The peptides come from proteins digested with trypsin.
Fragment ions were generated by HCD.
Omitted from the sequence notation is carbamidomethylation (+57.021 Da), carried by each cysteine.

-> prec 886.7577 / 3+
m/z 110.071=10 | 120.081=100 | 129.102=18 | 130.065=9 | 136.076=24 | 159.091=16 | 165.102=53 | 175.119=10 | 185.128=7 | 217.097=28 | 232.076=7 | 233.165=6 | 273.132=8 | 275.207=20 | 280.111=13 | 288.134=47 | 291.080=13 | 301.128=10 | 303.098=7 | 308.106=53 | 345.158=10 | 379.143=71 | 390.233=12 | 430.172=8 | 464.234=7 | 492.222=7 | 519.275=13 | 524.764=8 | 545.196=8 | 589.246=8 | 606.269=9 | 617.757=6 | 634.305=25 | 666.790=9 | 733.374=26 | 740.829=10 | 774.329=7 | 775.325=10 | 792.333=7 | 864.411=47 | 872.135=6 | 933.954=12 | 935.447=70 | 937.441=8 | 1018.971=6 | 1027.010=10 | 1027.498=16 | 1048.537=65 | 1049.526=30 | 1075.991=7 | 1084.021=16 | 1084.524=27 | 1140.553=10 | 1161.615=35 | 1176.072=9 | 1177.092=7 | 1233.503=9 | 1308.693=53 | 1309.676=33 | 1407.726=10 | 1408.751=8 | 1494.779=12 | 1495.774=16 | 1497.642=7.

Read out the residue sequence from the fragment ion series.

Converting the precursor at m/z 886.7577 (3+) to neutral mass gives 2657.251 Da.

y fragments, read from the C-terminus, starting with one water and one proton (19.018):
y2 275.207: +256.189 = perhaps K + K
y3 390.233: +115.026 = D
y4 519.275: +129.042 = E
y5 634.305: +115.030 = D
y6 733.374: +99.069 = V
y7 864.411: +131.037 = M
y8 935.447: +71.036 = A
y9 1048.537: +113.090 = L/I
y10 1161.615: +113.078 = L/I
y11 1308.693: +147.078 = F
y(n) 1494.779: +186.086 = perhaps W, or S + V (order unknown)
Remaining mass between the last y ion and MH+: 1163.48 = a gap, not read here

b ladder from the N-terminus, baseline proton = 1.007:
b2 308.106: +307.099 = perhaps C(+57.02) + F (order unknown)
b3 379.143: +71.037 = A
b4 492.222: +113.079 = L/I
b5 606.269: +114.047 = N
b(n) 1497.642: +891.373 = a gap, not read here

Across the two ladders, b 606.269 to the complement of y 1494.779: 558.22 = a gap, not read here

That gives <307.099>ALN<558.22><186.086>FLLAMVDED<256.189>; these steps do not settle the rest. L stands for leucine or isoleucine, which have the same mass.

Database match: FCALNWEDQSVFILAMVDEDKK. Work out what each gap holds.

FC(cam) accounts for the 307.099 gap (calc. 307.099).
WEDQ accounts for the 558.22 gap (calc. 558.207).
SV accounts for the 186.086 gap (calc. 186.100).
KK accounts for the 256.189 gap (calc. 256.190).
Calculated mass 2657.251 Da; observed 2657.251 Da.

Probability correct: 99%
Labelled peaks: 275.207 is y2 | 390.233 is y3 | 519.275 is y4 | 634.305 is y5 | 733.374 is y6 | 864.411 is y7 | 935.447 is y8 | 1048.537 is y9 | 524.764 is y9++ | 1161.615 is y10 | 1308.693 is y11 | 1494.779 is y13 | 933.954 is y16++ | 1027.010 is y17++ | 1084.021 is y18++ | 1140.553 is y19++ | 1176.072 is y20++ | 308.106 is b2 | 379.143 is b3 | 492.222 is b4 | 606.269 is b5 | 1497.642 is b12 | 129.102 is y1-H2O | 589.246 is b5-NH3 | 774.329 is b6-H2O | 775.325 is b6-NH3 | 1233.503 is b10-H2O | 280.111 is a2 | 464.234 is a4 | 185.128 is internal AL | 232.076 is internal CA | 273.132 is internal NW-CO | 301.128 is internal NW | 345.158 is internal CAL | 430.172 is internal NWE | 545.196 is internal NWED | 120.081 is imm. F | 159.091 is imm. W | 1084.524 is y18++ M+1 | 1495.774 is y13 M+1